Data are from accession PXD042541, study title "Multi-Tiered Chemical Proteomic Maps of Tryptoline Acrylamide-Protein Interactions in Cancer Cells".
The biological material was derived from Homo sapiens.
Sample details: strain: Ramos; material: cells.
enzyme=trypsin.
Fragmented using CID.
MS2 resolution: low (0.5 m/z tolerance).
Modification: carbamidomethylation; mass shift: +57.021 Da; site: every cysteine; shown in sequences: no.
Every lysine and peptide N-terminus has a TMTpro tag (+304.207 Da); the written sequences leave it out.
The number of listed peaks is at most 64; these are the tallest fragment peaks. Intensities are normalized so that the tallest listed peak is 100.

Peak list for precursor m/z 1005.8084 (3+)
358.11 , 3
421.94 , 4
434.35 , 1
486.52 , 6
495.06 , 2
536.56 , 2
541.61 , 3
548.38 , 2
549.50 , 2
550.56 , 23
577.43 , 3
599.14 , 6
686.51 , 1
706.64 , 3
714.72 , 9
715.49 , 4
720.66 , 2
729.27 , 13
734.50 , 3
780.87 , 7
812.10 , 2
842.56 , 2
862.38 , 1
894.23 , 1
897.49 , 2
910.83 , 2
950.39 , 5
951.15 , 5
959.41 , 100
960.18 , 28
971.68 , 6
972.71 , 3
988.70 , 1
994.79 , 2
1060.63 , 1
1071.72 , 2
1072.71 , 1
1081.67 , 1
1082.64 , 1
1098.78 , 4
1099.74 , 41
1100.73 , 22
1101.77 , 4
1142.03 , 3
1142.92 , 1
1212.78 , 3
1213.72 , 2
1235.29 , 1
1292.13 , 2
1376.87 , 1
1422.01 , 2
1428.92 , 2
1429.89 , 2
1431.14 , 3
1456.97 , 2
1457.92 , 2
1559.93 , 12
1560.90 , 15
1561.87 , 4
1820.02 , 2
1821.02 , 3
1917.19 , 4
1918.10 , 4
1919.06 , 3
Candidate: AGGSHQEQPPYPSYNSNYWNSTAR
How sure: very strong, 99%
Modified residues: only the fixed ones | Error: +5.5 ppm | From protein: BAG family molecular chaperone regulator 4 (BAG4, O95429) | Position in protein: 85-108 | Precursor neutral mass: 3014.403 Da
Annotated peaks:
| m/z | ion |
|---|---|
| 959.41 | y16^2 |
| 1099.74 | b8 |
| 550.56 | b8^2 |
| 1100.73 | b8+i |
| 729.27 | b11^2 |
| 1559.93 | y13 |
| 714.72 | b5 |
| 486.52 | b7^2 |
| 971.68 | b7 |
| 599.14 | b9^2 |
| 421.94 | b6^2 |
| 1917.19 | y16 |
| 1098.78 | y9 |
| 577.43 | b4 |
| 358.11 | b5^2 |
| 1142.03 | b18^2 |
| 972.71 | b7+i |
| 1212.78 | y10 |
| 734.50 | y6 |
| 1071.72 | a8 |
| 842.56 | b6 |
| 1820.02 | y15 |
| 1213.72 | y10+i |